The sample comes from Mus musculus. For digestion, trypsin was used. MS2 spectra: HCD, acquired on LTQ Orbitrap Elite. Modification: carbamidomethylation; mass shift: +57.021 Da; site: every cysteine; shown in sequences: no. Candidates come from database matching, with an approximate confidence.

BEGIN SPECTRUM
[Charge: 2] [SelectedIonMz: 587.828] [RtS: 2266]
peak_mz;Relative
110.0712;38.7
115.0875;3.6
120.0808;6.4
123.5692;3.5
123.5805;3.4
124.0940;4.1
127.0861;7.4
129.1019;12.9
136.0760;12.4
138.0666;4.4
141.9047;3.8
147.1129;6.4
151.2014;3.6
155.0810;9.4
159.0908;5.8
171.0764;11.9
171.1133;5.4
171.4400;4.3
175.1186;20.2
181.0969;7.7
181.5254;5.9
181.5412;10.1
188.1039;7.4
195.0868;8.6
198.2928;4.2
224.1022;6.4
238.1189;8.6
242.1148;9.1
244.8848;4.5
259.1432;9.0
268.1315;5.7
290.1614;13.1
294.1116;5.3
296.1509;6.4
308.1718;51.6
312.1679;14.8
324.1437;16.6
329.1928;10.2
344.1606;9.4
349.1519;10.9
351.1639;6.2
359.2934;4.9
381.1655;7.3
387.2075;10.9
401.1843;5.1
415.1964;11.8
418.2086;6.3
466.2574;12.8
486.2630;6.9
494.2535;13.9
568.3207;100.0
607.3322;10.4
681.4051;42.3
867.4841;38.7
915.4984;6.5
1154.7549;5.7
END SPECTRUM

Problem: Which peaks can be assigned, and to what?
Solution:
- 175.12: y1 +R
- 329.19: y3 +PG
- 568.32: y6 +PAA
- 681.41: y7 +L
- 867.48: y8 +W
- 171.11: b2 +LG
- 308.17: b3 +H
- 494.25: b4 +W
- 607.33: b5 +L
- 312.17: y3-NH3
- 290.16: b3-H2O
- 466.26: a4
- 127.09: internal PG-CO
- 155.08: internal PG
- 195.09: internal GH
- 296.15: internal HW-CO
- 324.14: internal HW
- 381.17: internal GHW
- 110.07: immonium H
- 159.09: immonium W

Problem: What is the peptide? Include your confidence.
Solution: LGHWLPAAPGR
P(correct): 99%

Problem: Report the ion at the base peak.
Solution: m/z 568.3207 is labelled y6, which refers to the last 6 residues (PAAPGR), charge 1+.

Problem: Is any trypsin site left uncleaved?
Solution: No site was missed.

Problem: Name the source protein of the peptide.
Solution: EMILIN-1 (Emilin1, Q99K41), residues 436 to 446.

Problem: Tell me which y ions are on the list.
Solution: y1, y3, y6, y7 and y8.